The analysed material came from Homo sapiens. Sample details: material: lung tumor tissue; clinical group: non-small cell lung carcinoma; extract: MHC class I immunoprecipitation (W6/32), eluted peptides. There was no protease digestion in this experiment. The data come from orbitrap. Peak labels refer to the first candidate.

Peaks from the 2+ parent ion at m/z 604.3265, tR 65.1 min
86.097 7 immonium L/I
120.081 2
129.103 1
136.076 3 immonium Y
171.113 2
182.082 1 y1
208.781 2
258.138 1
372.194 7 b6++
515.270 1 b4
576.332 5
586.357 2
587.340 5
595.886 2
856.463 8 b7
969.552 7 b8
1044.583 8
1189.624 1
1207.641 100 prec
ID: RRSDVEILGY (prob. 99%)
Theoretical neutral mass: 1206.6357 Da | Bond coverage: 5 of 9 | Source protein: Serine/threonine-protein kinase VRK2 (VRK2, Q86Y07) | Position in protein: 229-238 | Protein's organism: Homo sapiens | Stretches of unproven order: R1-D4, V5-E6